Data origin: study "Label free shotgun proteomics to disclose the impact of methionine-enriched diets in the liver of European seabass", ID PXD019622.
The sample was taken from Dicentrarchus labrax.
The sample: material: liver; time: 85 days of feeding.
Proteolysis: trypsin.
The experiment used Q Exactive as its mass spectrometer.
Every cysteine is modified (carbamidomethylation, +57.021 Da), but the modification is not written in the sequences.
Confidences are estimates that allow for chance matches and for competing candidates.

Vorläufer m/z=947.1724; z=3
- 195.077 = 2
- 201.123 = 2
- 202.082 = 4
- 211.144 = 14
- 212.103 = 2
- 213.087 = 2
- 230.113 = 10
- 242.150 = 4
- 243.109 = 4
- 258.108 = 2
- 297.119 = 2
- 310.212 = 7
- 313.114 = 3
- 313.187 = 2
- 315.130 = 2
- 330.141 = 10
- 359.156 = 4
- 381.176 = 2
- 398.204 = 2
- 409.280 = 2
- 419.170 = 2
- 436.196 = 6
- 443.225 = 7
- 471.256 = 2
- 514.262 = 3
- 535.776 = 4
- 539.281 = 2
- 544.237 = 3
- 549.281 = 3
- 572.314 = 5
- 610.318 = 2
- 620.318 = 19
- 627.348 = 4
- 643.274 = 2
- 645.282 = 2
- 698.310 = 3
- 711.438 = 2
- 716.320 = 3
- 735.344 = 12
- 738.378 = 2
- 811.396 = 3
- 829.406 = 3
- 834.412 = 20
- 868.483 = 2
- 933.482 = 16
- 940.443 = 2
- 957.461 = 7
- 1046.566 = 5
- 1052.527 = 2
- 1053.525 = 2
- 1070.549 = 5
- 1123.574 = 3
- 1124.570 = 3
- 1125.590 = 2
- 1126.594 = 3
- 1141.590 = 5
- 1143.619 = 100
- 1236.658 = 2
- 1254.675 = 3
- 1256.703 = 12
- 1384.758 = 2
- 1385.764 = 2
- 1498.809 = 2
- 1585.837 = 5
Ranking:
1) TQEGQTALQLAISNQLPLVVDAICTR (confidence 99%)
Elemental formula: C121H207N35O41S; Precursor mass error: +1.6 ppm; Intensity explained: 91%; Cleavages seen: 21 of 25; Protein: Ankyrin repeat and FYVE domain containing 1 (ankfy1, A0A8C4E7S8); Organism: Dicentrarchus labrax; Precursor neutral mass: 2838.495 Da; Residues the ladder does not order: T1-Q2, G4-Q5, C24-R26
What each peak is: 201.12 internal IS, 202.08 internal SN, 211.14 internal LP, 212.10 b2-H2O, 213.09 b2-NH3, 230.11 b2, 242.15 internal LQ, 243.11 internal NQ, 258.11 internal QE, 297.12 internal QEG-H2O, 310.21 internal PLV, 313.19 internal ALQ, 315.13 internal QEG, 330.14 internal SNQ, 359.16 b3, 409.28 internal PLVV, 419.17 y3-NH3, 436.20 y3, 443.23 internal ISNQ, 544.24 b5, 549.28 y4, 572.31 y10^2+, 620.32 y5, 645.28 b6, 698.31 b7-H2O, 716.32 b7, 735.34 y6, 811.40 b8-H2O, 829.41 b8, 834.41 y7, 933.48 y8, 940.44 b9-NH3, 957.46 b9, 1046.57 y9, 1052.53 b10-H2O, 1053.53 b10-NH3, 1070.55 b10, 1123.57 b11-H2O, 1124.57 b11-H2O 13C, 1126.59 y10-NH3, 1141.59 b11, 1143.62 y10, 1236.66 b12-H2O, 1254.68 b12, 1256.70 y11, 1384.76 y12, 1385.76 y12 13C, 1498.81 y13, 1585.84 y14